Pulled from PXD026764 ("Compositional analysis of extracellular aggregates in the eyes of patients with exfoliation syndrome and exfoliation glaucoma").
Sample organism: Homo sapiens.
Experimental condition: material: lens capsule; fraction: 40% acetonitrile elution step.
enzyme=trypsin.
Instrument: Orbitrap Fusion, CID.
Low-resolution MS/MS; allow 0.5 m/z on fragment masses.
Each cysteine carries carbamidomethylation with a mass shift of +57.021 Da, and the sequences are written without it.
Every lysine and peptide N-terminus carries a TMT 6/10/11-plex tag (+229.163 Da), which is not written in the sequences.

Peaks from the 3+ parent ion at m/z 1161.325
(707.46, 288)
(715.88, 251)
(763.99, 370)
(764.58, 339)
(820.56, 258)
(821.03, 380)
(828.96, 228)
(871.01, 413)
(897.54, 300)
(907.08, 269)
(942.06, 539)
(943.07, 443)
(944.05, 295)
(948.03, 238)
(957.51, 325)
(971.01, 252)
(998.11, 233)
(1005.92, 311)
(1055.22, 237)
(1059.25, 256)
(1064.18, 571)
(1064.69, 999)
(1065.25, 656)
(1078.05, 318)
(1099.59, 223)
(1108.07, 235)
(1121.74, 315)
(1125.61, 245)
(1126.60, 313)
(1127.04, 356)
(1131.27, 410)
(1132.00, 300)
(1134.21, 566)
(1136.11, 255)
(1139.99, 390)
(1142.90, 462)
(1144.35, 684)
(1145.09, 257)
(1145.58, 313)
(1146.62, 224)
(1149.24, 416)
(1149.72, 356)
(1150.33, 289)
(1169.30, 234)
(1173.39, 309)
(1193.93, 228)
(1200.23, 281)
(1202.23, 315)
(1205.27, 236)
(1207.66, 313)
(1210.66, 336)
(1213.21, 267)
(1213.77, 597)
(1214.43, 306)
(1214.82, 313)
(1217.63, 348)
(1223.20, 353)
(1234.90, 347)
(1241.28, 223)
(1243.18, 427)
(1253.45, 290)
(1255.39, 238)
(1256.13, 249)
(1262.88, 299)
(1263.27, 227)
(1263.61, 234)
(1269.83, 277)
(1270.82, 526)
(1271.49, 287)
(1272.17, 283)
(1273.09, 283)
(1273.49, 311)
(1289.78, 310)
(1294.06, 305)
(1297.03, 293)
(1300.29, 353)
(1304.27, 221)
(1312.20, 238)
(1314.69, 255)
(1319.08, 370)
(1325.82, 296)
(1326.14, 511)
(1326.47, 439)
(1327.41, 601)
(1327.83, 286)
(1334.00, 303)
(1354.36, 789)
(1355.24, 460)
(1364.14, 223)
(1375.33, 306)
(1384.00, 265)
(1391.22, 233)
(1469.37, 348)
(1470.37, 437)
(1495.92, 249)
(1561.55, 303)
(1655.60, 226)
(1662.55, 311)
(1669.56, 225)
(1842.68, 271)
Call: TIEELQNKILTATVDNANILLQIDNAR (confidence 0.99)
Molecular formula: C146[13C]8H263N39[15N]2O49; Share of listed intensity explained: 24%; Bond coverage: 14 of 26; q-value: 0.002; Species: Homo sapiens; Stretches of unproven order: T1-L5, K8-A12, Q22-D24, N25-R27
Matched peaks: y6+ (715.88) | y7+ (828.96) | y8+ (942.06) | y9+ (1055.22) | y10+ (1169.30) | y12+ (1354.36) | y13+ (1469.37) | y15+ (1669.56) | y20++ (1213.21) | y21++ (1269.83) | y22++ (1334.00) | b13++ (957.51) | b15++ (1064.69) | b16++ (1121.74) | b18++ (1213.77) | b19++ (1270.82) | b20++ (1327.41) | b21++ (1384.00) | b24++ (1561.55) | y12+ M+1 (1355.24)